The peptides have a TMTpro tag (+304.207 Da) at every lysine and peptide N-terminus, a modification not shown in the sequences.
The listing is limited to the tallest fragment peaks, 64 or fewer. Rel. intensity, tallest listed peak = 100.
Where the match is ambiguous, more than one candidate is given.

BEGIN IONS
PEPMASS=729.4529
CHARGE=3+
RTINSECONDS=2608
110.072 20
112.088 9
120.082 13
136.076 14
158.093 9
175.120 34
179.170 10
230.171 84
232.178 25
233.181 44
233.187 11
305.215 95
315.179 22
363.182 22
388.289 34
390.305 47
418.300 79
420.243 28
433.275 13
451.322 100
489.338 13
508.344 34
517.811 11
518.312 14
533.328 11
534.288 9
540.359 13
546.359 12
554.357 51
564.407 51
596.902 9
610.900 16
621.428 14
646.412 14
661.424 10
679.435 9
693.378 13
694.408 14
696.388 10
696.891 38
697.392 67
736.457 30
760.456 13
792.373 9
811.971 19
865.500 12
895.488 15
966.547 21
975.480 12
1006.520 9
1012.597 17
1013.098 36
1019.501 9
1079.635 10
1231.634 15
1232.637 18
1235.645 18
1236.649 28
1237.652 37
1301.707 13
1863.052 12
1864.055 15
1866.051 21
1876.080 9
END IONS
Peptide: IKQEITEGDLK [98%]
Molecular formula: C79[13C]21H171N17[15N]6O29; Intensity explained: 36%; Cleavages seen: 8 of 10; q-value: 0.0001; Order not shown by the fragments: K2-E4
Ions assigned: y1 +K = 451.322; y2 +L = 564.407; y3 +D = 679.435; y4 +G = 736.457; y5 +E = 865.500; y6 +T = 966.547; y7 +I = 1079.635; b1 +I = 418.300; b4 2+ +KQE = 554.357; b5 2+ +I = 610.900; b6 2+ +T = 661.424; b9 2+ +EGD = 811.971; a1 = 390.305; whole tag = 305.215

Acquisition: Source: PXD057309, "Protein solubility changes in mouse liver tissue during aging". Sample from Mus musculus. Conditions of this sample: run type: fraction series; material: liver; fraction: 48. The protease used was trypsin. Setup: Orbitrap Exploris 480, HCD.